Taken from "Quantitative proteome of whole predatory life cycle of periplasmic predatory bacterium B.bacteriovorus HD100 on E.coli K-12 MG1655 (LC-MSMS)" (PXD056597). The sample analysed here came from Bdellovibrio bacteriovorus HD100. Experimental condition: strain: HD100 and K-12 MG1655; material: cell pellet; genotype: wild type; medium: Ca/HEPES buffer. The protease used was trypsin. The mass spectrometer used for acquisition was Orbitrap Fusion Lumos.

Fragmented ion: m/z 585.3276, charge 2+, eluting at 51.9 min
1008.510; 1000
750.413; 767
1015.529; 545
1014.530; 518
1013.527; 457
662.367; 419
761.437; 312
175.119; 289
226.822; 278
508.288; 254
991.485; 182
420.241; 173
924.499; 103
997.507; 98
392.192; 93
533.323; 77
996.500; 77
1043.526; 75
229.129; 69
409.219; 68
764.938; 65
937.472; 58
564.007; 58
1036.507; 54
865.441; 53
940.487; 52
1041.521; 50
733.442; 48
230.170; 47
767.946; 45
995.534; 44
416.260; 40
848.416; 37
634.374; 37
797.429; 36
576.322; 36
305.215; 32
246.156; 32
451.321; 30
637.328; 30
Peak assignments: 175.119 [y1], 246.156 [y2], 409.219 [y3], 508.288 [y4], 637.328 [y5], 750.413 [y6], 420.241 [b1], 533.323 [b2], 662.367 [b3], 761.437 [b4], 924.499 [b5], 995.534 [b6], 229.129 [y2-NH3], 392.192 [y3-NH3], 634.374 [a3], 733.442 [a4], 576.322 [p-H2O 2+], 305.215 [tag ion]
What it could be: {"[TMTpro]-DIEVYAR": "confident"}
Modified residues: a TMTpro tag on the N-terminus; Elemental formula: C46[13C]7H85N11[15N]2O16; Monoisotopic mass: 1168.6413 Da; Backbone bonds with an ion: 6 of 6; Protein match: Hydrolase, alpha/beta fold family (pcbD, Q6MRP5); Position in protein: 193-199; Taxon: Bdellovibrio bacteriovorus; Neutral mass: 1168.641 Da; Residues the ladder does not order: none